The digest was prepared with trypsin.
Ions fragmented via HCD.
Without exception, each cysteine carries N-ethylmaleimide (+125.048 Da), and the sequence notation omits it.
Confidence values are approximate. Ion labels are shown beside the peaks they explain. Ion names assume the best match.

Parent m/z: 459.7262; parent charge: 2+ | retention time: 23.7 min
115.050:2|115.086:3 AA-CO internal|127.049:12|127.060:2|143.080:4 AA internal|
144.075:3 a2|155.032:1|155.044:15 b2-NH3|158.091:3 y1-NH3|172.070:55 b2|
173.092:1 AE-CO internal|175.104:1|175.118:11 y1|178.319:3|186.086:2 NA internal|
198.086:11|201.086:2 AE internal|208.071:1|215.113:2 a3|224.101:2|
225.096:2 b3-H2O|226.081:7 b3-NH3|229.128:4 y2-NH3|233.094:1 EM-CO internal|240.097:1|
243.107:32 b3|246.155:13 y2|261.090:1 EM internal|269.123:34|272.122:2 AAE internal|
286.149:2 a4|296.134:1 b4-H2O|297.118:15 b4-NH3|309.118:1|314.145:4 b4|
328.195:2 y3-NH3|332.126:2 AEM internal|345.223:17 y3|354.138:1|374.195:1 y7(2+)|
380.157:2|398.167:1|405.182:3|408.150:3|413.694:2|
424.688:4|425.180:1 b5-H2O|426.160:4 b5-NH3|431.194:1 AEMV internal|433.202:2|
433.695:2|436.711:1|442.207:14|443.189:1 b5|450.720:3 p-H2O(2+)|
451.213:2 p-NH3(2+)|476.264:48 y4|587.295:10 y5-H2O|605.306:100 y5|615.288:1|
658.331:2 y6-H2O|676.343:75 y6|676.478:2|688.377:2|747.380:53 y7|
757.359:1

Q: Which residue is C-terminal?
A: Arginine [R].

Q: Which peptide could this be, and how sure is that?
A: GNAAEMVAR, probability 99%